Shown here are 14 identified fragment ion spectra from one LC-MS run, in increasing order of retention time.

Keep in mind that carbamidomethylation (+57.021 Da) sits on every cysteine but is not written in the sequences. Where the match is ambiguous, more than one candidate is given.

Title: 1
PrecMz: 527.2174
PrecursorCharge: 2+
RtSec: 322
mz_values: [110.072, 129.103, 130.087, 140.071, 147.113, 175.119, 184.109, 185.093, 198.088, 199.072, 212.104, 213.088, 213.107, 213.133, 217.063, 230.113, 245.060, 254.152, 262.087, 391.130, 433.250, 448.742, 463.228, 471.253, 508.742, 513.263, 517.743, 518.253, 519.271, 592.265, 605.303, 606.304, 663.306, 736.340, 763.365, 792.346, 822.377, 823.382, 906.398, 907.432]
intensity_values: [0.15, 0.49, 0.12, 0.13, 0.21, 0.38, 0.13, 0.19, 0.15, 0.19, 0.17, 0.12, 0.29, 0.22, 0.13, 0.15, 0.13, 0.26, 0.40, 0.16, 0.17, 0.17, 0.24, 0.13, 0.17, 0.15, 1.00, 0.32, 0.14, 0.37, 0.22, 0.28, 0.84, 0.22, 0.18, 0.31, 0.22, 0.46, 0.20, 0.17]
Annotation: {"175.119": "y1", "463.228": "y4", "592.265": "y5", "663.306": "y6", "792.346": "y7", "906.398": "y8", "262.087": "b2", "391.130": "b3", "198.088": "b2-CH4SO", "245.060": "b2-NH3"}
Proposed peptide: M(ox)NEAENSSR
Match confidence: confident
Alternatives: none in contention
Chemical formula: C38H64N14O19S

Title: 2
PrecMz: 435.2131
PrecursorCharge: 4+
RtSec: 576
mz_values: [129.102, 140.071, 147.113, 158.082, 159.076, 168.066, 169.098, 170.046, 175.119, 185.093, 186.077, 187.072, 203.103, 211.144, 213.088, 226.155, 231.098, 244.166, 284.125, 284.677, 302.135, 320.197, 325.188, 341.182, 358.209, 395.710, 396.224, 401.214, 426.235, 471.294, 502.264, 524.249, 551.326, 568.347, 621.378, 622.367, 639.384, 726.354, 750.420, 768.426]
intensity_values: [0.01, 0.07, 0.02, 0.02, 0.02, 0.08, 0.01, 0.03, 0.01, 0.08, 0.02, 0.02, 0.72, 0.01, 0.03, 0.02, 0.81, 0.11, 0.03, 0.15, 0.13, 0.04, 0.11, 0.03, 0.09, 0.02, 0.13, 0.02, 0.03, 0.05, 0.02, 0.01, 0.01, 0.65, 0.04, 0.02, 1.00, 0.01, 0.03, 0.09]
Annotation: {"175.119": "y1", "401.214": "y3", "502.264": "y4", "726.354": "y6", "524.249": "y9++"}
Proposed peptide: VQHASPAASYSHTPER
Match confidence: fairly confident
Alternatives: none in contention
Chemical formula: C74H112N24O25

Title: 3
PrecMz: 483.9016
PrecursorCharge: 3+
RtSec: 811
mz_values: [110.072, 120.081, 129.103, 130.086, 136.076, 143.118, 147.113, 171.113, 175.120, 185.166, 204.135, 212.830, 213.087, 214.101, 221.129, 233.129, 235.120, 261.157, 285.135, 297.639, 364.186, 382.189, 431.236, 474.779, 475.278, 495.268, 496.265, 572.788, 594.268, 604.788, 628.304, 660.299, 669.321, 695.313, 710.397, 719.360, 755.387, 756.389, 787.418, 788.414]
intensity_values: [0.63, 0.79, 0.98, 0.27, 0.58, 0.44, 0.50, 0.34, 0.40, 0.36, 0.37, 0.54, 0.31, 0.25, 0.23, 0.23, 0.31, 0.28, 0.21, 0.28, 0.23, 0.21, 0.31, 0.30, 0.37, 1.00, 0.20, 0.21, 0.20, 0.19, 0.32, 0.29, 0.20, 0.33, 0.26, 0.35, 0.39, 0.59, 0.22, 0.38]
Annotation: {"147.113": "y1", "261.157": "y2", "495.268": "y4", "755.387": "y6", "695.313": "b6", "129.103": "y1-H2O", "130.086": "y1-NH3", "171.113": "a2", "382.189": "int(PFH)", "594.268": "int(PFHPD)", "110.072": "immonium H", "120.081": "immonium F", "136.076": "immonium Y"}
Proposed peptide: TPFHPDPYPHNK
Match confidence: fairly confident
Alternatives: none in contention
Chemical formula: C68H92N18O18

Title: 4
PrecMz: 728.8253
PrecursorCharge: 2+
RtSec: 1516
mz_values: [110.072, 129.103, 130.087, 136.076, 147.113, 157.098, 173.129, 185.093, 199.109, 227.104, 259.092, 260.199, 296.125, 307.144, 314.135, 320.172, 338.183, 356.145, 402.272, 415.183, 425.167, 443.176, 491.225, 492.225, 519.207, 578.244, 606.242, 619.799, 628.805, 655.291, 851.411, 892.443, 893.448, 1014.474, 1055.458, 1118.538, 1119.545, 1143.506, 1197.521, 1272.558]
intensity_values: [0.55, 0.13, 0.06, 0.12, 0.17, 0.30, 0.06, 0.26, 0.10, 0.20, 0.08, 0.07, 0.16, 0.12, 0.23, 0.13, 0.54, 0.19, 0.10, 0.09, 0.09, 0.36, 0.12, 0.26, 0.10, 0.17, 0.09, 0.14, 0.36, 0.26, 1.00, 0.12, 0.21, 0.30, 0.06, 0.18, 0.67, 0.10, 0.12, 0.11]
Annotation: {"147.113": "y1", "307.144": "y2", "492.225": "y4", "655.291": "y5", "851.411": "y7", "1014.474": "y8", "1143.506": "y9", "1272.558": "y10", "185.093": "b2", "314.135": "b3", "443.176": "b4", "606.242": "b5", "129.103": "y1-H2O", "130.087": "y1-NH3", "296.125": "b3-H2O", "425.167": "b4-H2O", "157.098": "a2", "415.183": "a4", "578.244": "a5", "199.109": "int(PE-CO)", "227.104": "int(PE)", "259.092": "int(EE)", "356.145": "int(PEE)", "519.207": "int(PEEY)", "136.076": "immonium Y"}
Proposed peptide: SPEEYPVYGQCK
Match confidence: confident
Alternatives: none in contention
Chemical formula: C64H93N15O22S
Probable second peptide in the scan: TVHPEPDYDAALK, 2+, precursor 728.36. Ions: y2 260.199, b3 338.183, y4 402.272, y8 892.443, y10 1118.538

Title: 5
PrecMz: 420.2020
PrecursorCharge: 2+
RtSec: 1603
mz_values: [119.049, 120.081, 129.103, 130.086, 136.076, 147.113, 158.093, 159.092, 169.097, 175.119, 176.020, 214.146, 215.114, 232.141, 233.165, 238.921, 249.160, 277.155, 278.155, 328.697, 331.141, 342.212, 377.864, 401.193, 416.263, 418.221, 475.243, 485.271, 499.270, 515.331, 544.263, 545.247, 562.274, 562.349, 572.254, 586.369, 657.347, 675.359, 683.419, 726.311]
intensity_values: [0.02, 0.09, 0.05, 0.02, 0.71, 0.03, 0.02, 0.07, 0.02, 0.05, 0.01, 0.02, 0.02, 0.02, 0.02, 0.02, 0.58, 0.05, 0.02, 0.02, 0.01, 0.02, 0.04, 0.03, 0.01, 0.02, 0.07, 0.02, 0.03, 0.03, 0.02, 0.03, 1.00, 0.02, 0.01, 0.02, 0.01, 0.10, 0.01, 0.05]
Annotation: {"147.113": "y1", "278.155": "y2", "726.311": "y6", "129.103": "y1-H2O", "130.086": "y1-NH3", "120.081": "immonium F"}
Proposed peptide: IGDEFMK
Match confidence: fairly confident
Alternatives: none in contention
Chemical formula: C37H58N8O12S

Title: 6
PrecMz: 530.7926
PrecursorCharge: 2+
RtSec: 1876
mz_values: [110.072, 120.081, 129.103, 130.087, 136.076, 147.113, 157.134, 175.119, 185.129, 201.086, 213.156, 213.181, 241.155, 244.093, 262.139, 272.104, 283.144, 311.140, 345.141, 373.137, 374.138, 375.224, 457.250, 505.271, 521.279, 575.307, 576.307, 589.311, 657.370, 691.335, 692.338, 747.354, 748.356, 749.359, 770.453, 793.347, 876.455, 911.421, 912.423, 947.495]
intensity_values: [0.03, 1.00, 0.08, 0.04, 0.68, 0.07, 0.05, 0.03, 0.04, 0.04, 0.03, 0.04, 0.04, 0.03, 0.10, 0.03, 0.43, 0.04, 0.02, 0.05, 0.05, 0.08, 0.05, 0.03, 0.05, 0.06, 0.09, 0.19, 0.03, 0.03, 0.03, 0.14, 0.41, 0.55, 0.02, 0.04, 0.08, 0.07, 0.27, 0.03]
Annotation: {"175.119": "y1", "589.311": "y5", "876.455": "y8", "947.495": "y9", "185.129": "b2", "157.134": "a2", "136.076": "immonium Y"}
Proposed peptide: LASSLPGPYR
Match confidence: fairly confident
Alternatives: none in contention
Chemical formula: C48H77N13O14

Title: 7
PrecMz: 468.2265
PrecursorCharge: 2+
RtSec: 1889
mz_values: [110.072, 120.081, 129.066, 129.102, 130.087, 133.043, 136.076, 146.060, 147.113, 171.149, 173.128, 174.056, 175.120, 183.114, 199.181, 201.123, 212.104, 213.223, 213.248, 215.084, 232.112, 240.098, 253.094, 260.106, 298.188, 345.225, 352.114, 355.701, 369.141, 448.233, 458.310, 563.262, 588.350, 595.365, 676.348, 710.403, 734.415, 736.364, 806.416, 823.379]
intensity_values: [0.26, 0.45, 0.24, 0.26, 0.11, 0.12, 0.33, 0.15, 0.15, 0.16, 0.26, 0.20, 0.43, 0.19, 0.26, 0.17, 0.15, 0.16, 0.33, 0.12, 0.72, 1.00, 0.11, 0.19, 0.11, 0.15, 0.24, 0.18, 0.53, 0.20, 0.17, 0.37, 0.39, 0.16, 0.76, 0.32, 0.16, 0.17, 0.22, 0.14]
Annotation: {"175.120": "y1", "448.233": "y3", "563.262": "y4", "676.348": "y5", "260.106": "b2", "133.043": "a1", "232.112": "a2"}
Proposed peptide: CVIDICR
Match confidence: fairly confident
Alternatives: none in contention
Chemical formula: C37H66N12O12S2

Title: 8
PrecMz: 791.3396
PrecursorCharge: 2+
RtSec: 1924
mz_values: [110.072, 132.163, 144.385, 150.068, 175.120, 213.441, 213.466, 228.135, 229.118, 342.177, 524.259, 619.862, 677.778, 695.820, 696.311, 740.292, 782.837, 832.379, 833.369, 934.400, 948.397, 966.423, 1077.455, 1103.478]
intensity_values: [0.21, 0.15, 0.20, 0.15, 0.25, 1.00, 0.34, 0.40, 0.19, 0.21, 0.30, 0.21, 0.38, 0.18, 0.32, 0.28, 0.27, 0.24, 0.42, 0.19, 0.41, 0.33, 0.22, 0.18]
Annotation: {"175.120": "y1", "524.259": "y3", "696.311": "y5", "833.369": "y6", "948.397": "y7", "677.778": "y10++", "228.135": "b2", "342.177": "b3", "110.072": "immonium H"}
Proposed peptide: LNNYEDHGDYWR
Match confidence: confident
Alternatives: none in contention
Chemical formula: C70H92N20O23

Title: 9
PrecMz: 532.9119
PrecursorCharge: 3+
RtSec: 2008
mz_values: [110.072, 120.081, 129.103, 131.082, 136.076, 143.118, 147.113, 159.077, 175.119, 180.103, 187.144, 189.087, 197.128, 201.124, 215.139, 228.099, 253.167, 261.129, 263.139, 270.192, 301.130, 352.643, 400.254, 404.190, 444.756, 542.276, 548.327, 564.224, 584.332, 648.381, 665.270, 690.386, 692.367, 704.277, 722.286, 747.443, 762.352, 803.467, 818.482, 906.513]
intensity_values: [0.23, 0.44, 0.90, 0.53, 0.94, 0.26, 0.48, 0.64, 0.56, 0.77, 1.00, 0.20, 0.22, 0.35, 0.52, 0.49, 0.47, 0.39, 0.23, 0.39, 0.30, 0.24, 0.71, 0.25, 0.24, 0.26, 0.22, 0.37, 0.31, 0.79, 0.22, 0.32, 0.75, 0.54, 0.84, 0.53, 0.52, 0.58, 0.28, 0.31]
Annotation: {"175.119": "y1", "404.190": "y3", "564.224": "y4", "665.270": "y5", "722.286": "y6", "301.130": "b2", "542.276": "b4", "762.352": "b6", "704.277": "y6-H2O", "352.643": "y6-H2O++", "110.072": "immonium H", "136.076": "immonium Y"}
Proposed peptide: YHLQYGIGTCNDR
Match confidence: confident
Alternatives: none in contention
Chemical formula: C68H101N21O22S

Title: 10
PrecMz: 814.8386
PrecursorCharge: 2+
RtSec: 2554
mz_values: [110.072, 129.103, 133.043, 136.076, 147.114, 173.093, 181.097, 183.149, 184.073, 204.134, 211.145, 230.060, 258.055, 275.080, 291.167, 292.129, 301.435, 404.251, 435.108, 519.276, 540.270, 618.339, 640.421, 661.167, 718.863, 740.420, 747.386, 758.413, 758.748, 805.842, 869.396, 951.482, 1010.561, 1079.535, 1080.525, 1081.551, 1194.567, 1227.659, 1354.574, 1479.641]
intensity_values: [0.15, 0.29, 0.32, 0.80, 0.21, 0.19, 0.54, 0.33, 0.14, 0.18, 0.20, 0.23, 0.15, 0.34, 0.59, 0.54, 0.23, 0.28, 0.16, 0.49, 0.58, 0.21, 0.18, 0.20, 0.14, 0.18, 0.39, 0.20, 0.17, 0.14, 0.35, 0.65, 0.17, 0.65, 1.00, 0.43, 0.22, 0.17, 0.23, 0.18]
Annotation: {"147.114": "y1", "204.134": "y2", "291.167": "y3", "404.251": "y4", "519.276": "y5", "618.339": "y6", "747.386": "y7", "951.482": "y9", "1080.525": "y10", "1194.567": "y11", "1354.574": "y12", "275.080": "b2", "435.108": "b3", "129.103": "y1-H2O", "258.055": "b2-NH3", "661.167": "b5-NH3", "133.043": "a1", "805.842": "precursor-H2O++"}
Proposed peptide: CNCNEGFEVDISGK
Match confidence: confident
Alternatives: none in contention
Chemical formula: C65H101N19O26S2

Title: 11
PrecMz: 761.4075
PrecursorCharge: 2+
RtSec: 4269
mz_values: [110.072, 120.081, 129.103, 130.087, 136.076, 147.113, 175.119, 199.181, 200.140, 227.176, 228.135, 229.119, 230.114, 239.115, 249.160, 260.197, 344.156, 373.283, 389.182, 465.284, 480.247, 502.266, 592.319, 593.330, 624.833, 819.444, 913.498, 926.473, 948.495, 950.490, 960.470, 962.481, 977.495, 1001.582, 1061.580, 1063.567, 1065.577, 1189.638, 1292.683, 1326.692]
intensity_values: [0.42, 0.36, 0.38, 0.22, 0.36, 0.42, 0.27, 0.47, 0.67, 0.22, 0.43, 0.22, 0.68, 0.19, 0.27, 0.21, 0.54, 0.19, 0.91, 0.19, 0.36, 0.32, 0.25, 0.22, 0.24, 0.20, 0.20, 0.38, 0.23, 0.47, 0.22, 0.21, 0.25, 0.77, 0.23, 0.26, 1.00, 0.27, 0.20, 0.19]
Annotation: {"175.119": "y1", "1065.577": "y9", "230.114": "b2", "344.156": "b3", "1001.582": "y9-CH4SO", "136.076": "immonium Y"}
Proposed peptide: TQNLPSLIYM(ox)VAR
Match confidence: fairly confident
Alternatives: none in contention
Chemical formula: C67H112N18O20S
Probable second peptide in the scan: INNSPQNWHQLENIGNFVR, 3+, precursor 760.71. Ions: b2 228.135, y5 592.319, y7 819.444, y10 1189.638, y11 1326.692

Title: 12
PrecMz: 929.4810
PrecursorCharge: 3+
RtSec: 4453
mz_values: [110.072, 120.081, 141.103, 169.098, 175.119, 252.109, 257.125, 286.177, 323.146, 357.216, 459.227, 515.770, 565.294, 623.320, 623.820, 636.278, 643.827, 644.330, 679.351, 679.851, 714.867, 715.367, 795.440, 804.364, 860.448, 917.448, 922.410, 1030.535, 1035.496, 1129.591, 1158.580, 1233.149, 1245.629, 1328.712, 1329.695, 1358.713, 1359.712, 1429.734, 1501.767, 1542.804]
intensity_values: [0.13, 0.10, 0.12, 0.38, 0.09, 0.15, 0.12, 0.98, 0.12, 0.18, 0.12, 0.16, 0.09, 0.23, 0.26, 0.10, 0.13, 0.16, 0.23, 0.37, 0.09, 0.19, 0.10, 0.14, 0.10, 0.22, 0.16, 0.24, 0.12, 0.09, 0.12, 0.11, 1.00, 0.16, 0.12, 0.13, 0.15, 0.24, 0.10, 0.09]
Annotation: {"175.119": "y1", "922.410": "y7", "1035.496": "y8", "1245.629": "y10", "623.320": "y10++", "1358.713": "y11", "679.851": "y11++", "1429.734": "y12", "715.367": "y12++", "252.109": "b2", "323.146": "b3", "636.278": "b6", "804.364": "b8", "917.448": "b9", "459.227": "b9++", "1030.535": "b10", "515.770": "b10++", "1158.580": "b11", "643.827": "b12++", "679.351": "b13++", "714.867": "b14++", "141.103": "int(AP-CO)", "169.098": "int(AP)", "257.125": "int(QQ)", "110.072": "immonium H", "623.820": "y10++ iso1", "644.330": "b12++ iso1", "1359.712": "y11 iso1"}
Proposed peptide: HNAPDTPALLQQAALPLLTNEDCKR
Match confidence: confident
Alternatives: none in contention
Chemical formula: C119H196N36O39S

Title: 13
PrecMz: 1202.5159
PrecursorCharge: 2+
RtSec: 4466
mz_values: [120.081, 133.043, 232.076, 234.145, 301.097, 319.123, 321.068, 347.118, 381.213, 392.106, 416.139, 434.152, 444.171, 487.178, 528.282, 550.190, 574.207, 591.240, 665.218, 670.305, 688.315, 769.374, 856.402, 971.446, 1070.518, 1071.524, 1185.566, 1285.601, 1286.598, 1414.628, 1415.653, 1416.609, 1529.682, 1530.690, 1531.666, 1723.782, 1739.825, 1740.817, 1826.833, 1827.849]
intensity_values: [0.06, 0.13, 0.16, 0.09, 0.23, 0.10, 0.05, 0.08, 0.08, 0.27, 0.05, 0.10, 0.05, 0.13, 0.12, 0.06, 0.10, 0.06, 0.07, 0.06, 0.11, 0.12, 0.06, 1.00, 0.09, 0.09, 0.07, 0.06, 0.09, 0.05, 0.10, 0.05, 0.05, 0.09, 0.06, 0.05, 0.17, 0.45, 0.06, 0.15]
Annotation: {"234.145": "y2", "381.213": "y3", "528.282": "y4", "688.315": "y5", "971.446": "y7", "1070.518": "y8", "1285.601": "y10", "1414.628": "y11", "1529.682": "y12", "1739.825": "y14", "1826.833": "y15", "232.076": "b2", "392.106": "b3", "665.218": "b5", "670.305": "y5-H2O", "319.123": "int(CW-CO)", "321.068": "int(CC)", "347.118": "int(CW)", "416.139": "int(CWS-H2O)", "434.152": "int(CWS)", "444.171": "int(PWC)", "591.240": "int(PWCF)", "120.081": "immonium F", "133.043": "immonium C(cam)", "1071.524": "y8 iso1", "1286.598": "y10 iso1", "1530.690": "y12 iso1"}
Proposed peptide: ACCWSPLDETNVPWCFFSK
Match confidence: confident
Alternatives: none in contention
Chemical formula: C108H150N26O31S3

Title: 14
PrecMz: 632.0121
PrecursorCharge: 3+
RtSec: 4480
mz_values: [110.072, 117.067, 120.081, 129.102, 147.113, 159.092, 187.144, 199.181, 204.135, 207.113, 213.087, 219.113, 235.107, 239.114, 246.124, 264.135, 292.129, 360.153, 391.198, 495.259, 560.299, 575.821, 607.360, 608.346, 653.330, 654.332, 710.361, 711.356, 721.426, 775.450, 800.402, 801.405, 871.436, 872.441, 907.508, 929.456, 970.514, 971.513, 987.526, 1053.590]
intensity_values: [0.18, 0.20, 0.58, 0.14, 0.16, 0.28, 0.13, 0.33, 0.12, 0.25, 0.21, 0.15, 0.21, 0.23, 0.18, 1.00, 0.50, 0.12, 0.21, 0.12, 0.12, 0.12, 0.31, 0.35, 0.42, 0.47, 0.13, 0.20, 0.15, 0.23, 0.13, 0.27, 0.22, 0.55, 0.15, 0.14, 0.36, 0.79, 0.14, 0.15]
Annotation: {"147.113": "y1", "495.259": "y4", "608.346": "y5", "721.426": "y6", "907.508": "y7", "560.299": "y9++", "607.360": "b6", "775.450": "b8", "987.526": "b10", "129.102": "y1-H2O", "199.181": "a2", "110.072": "immonium H", "159.092": "immonium W"}
Proposed peptide: LLSHGVPAPDWLINAYK
Match confidence: fairly confident
Alternatives: none in contention
Chemical formula: C90H136N22O23

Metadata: The sample material stems from Danio rerio. Label-free proteomics of the zebrafish gastrointestinal tract to identify proteins underlying sexual dimorphism in digestion, absorption and drug metabolism. Sample details: material: gastrointestinal tract. The digest was prepared with trypsin. Measured on Q Exactive HF (HCD).